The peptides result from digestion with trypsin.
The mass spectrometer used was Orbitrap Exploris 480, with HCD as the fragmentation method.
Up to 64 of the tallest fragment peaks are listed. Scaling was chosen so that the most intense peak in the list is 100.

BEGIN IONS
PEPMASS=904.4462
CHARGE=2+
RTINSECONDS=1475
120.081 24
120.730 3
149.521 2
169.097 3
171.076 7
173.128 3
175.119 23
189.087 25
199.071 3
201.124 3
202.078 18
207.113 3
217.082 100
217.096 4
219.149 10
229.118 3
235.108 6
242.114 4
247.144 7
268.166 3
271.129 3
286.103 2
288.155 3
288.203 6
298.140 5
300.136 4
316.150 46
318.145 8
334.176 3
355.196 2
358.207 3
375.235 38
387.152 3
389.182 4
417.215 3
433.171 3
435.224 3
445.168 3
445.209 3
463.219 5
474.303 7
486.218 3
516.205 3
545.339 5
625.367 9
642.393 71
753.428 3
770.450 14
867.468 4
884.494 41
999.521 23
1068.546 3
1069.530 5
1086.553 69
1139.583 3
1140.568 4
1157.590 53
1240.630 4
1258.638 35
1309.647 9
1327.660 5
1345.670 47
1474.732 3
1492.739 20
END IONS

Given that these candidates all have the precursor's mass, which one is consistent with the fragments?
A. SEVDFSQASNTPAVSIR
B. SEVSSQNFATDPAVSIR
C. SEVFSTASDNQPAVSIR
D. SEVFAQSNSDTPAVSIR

Selected: C, SEVFSTASDNQPAVSIR. Match counts for b and y ions: 9 for A, 9 for B, 17 for C and 11 for D.

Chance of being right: 0.99
Peak identities: y1 (175.12), y2 (288.20), y3 (375.24), y4 (474.30), y5 (545.34), y6 (642.39), y7 (770.45), y8 (884.49), y9 (999.52), y10 (1086.55), y11 (1157.59), y12 (1258.64), y13 (1345.67), y14 (1492.74), b2 (217.08), b3 (316.15), b4 (463.22), y3-17 (358.21), y6-17 (625.37), y7-17 (753.43), y8-17 (867.47), y10-18 (1068.55), y10-17 (1069.53), y11-18 (1139.58), y11-17 (1140.57), y12-18 (1240.63), y13-18 (1327.66), y14-18 (1474.73), b2-18 (199.07), b3-18 (298.14), b4-18 (445.21), a2 (189.09), a3 (288.16), a4 (435.22), int PA (169.10), int SI-28 (173.13), int SI (201.12), int FS-28 (207.11), int FS-18 (217.10), int VF-28 (219.15), int EV (229.12), int FS (235.11), int VF (247.14), int PAV (268.17), int VFS (334.18), int PAVS (355.20), int SDNQ (445.17), immonium F (120.08)